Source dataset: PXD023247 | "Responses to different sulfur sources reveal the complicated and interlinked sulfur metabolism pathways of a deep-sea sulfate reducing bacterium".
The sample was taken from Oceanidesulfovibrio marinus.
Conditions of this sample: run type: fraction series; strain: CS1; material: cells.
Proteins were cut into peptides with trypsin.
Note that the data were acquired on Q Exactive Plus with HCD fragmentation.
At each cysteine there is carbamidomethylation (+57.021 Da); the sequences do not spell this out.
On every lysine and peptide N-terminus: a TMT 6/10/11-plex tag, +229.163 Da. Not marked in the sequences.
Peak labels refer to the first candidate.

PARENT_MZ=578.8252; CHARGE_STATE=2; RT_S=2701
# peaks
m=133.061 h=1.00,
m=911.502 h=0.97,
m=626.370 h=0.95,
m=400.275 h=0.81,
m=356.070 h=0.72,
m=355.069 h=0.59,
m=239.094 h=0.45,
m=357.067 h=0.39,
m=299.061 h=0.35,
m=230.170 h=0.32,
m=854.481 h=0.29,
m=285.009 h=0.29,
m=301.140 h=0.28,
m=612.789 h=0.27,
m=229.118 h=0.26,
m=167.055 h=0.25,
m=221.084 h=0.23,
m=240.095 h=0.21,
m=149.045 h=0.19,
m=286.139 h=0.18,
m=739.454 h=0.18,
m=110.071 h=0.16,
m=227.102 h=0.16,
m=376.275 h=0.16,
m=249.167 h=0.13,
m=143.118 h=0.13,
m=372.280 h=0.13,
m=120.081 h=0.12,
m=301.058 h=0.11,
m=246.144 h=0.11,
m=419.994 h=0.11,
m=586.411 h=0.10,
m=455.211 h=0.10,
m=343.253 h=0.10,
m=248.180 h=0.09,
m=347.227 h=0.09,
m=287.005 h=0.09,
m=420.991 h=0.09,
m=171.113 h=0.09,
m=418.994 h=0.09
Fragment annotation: 133.061 = y1 | 143.118 = int. GL-CO | 171.113 = int. GL | 227.102 = int. PE | 229.118 = y2-NH3 | 230.170 = tag ion | 246.144 = y2 | 286.139 = y3-NH3 | 372.280 = a2 | 400.275 = b2 | 455.211 = int. PELD | 626.370 = b4 | 739.454 = b5 | 854.481 = b6 | 911.502 = b7
Matches:
* GLPELDGLN: 0.98
Chemical formula: C48[13C]4H86N11[15N]O17
Calculated monoisotopic mass: 1155.6338 Da
Error: +1.7 ppm
Explained intensity: 50%
Bond coverage: 6 of 8
Organism: Oceanidesulfovibrio marinus
Neutral mass: 1155.636 Da
Cleavage: one end was not made by the enzyme
Stretches of unproven order: G1-L2, P3-E4